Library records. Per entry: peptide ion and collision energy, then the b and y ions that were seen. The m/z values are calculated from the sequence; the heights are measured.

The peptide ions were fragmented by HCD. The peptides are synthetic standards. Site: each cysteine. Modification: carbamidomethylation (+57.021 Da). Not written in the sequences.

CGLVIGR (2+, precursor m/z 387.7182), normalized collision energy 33
[614.398, 70%] <y_6>
[557.377, 48%] <y_5>
[444.293, 100%] <y_4>
[430.212, 2%] <b_4>
[345.224, 74%] <y_3>
[331.143, 43%] <b_3>
[232.140, 34%] <y_2>
[222.650, 1%] <y_4++>
[218.059, 59%] <b_2>
[175.119, 77%] <y_1>

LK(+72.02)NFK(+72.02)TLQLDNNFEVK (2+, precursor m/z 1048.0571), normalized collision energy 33
[1781.907, 17%] <y_14>
[1667.864, 12%] <y_13>
[1520.796, 27%] <y_12>
[1320.679, 76%] <y_11>
[1219.632, 55%] <y_10>
[1106.548, 40%] <y_9>
[978.489, 46%] <y_8>
[865.405, 46%] <y_7>
[750.378, 43%] <y_6>
[636.335, 16%] <y_5>
[575.319, 30%] <b_4>
[522.292, 21%] <y_4>
[428.250, 71%] <b_3>
[375.224, 13%] <y_3>
[314.207, 100%] <b_2>
[246.181, 21%] <y_2>
[147.113, 22%] <y_1>

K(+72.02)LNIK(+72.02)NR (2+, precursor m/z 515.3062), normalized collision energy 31
[855.493, 1%] <b_6>
[829.489, 24%] <y_6>
[741.451, 1%] <b_5>
[716.405, 100%] <y_5>
[602.362, 19%] <y_4>
[541.334, 4%] <b_4>
[489.278, 27%] <y_3>
[428.250, 19%] <b_3>
[358.706, 1%] <y_5++>
[314.207, 22%] <b_2>
[301.685, 1%] <y_4++>
[289.162, 11%] <y_2>
[175.119, 18%] <y_1>

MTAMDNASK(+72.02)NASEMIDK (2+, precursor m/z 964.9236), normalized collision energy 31
[1625.715, 6%] <y_14>
[1494.674, 28%] <y_13>
[1379.647, 36%] <y_12>
[1265.604, 28%] <y_11>
[1207.508, 1%] <b_11>
[1194.567, 100%] <y_10>
[1136.471, 2%] <b_10>
[1107.535, 48%] <y_9>
[907.419, 74%] <y_8>
[848.879, 1%] <y_15++>
[793.376, 43%] <y_7>
[735.280, 23%] <b_7>
[722.339, 51%] <y_6>
[664.243, 12%] <b_6>
[635.307, 26%] <y_5>
[633.306, 4%] <y_11++>
[597.787, 3%] <y_10++>
[568.739, 4%] <b_10++>
[550.200, 6%] <b_5>
[506.264, 50%] <y_4>
[435.173, 5%] <b_4>
[375.224, 52%] <y_3>
[304.133, 94%] <b_3>
[262.140, 96%] <y_2>
[233.095, 37%] <b_2>
[147.113, 36%] <y_1>

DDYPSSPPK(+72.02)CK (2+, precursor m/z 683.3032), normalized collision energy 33
[491.177, 16%] <b_4>
[394.124, 37%] <b_3>
[231.061, 100%] <b_2>
[147.113, 48%] <y_1>

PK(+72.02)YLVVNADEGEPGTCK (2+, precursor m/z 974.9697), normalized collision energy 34
[1072.567, 3%] <b_9>
[772.460, 5%] <b_6>
[748.329, 5%] <y_7>
[691.308, 7%] <y_6>
[673.392, 22%] <b_5>
[574.324, 54%] <b_4>
[562.265, 16%] <y_5>
[465.213, 9%] <y_4>
[461.239, 79%] <b_3>
[298.176, 100%] <b_2>
[147.113, 5%] <y_1>

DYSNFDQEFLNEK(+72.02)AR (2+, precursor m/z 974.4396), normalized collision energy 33
[1669.782, 8%] <y_13>
[1468.707, 18%] <y_11>
[1321.638, 43%] <y_10>
[1206.611, 21%] <y_9>
[1078.553, 36%] <y_8>
[949.510, 48%] <y_7>
[802.442, 38%] <y_6>
[689.358, 23%] <y_5>
[627.241, 10%] <b_5>
[575.315, 13%] <y_4>
[446.272, 15%] <y_3>
[366.130, 9%] <b_3>
[279.098, 16%] <b_2>
[246.156, 10%] <y_2>
[175.119, 100%] <y_1>